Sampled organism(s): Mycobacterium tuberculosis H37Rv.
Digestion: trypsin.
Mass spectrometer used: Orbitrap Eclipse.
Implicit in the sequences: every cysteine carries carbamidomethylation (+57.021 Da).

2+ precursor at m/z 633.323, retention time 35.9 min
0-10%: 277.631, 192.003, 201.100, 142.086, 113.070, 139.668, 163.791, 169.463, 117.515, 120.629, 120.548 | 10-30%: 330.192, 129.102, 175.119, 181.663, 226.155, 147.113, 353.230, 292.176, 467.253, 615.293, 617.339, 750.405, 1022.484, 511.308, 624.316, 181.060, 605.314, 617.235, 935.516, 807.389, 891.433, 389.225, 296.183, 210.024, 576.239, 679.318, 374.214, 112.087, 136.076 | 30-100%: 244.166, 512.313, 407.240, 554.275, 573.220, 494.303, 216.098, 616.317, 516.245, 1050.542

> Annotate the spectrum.
147.113: y1
244.166: y2
750.405: y6
935.516: y8
1050.542: y9
216.098: b2
516.245: b5
679.318: b6
1022.484: b9
129.102: y1-H2O
226.155: y2-H2O
624.316: prec-H2O++
136.076: immonium Y

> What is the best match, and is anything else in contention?
  SQDGKYELTPK (very strong, 99%)

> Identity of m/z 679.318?
Ion b6 is the peak at m/z 679.318: the first 6 residues (SQDGKY), charge 1+.